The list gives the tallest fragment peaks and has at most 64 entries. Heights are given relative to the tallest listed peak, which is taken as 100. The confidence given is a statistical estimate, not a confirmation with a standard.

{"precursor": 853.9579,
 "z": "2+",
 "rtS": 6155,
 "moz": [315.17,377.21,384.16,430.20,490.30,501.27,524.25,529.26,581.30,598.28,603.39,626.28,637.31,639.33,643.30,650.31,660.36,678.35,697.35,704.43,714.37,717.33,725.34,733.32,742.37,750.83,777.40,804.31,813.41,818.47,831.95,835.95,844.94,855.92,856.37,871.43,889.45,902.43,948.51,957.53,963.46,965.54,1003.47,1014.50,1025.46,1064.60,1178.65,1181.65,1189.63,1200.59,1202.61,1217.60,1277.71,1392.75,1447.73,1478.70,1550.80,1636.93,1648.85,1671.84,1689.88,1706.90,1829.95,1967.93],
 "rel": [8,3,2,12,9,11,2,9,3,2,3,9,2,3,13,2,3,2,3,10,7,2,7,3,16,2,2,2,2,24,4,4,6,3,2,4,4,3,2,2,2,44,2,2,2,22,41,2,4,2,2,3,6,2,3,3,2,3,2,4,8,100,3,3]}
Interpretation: K[Formyl]GTDVNVFNTILTTR, probability 0.80; [Formyl]-KGTDVNVFNTILTTR, probability 0.05
Too few site-determining ions to place the modification firmly.
Protein: Annexin A1 (ANXA1, P04083)
Protein's organism: Homo sapiens
Observed mass: 1705.901 Da
Fragment ions (first sequence): 315.17: b3; 377.21: y3; 430.20: b4; 490.30: y4; 501.27: a5; 529.26: b5; 603.39: y5; 626.28: b6-NH3; 643.30: b6; 704.43: y6; 714.37: a7; 725.34: b7-NH3; 742.37: b7; 818.47: y7; 844.94: prec-H2O^2+; 871.43: b8-H2O; 889.45: b8; 948.51: y8-NH3; 965.54: y8; 1003.47: b9; 1064.60: y9; 1178.65: y10; 1200.59: b11-NH3; 1217.60: b11; 1277.71: y11; 1392.75: y12; 1550.80: y14; 1706.90: prec

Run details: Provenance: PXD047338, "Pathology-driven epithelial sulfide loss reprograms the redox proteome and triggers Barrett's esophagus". Sample organism: Homo sapiens. Sample conditions: material: esophageal biopsy. For digestion, trypsin was used. Measurements were performed with timsTOF Pro 2 as the instrument.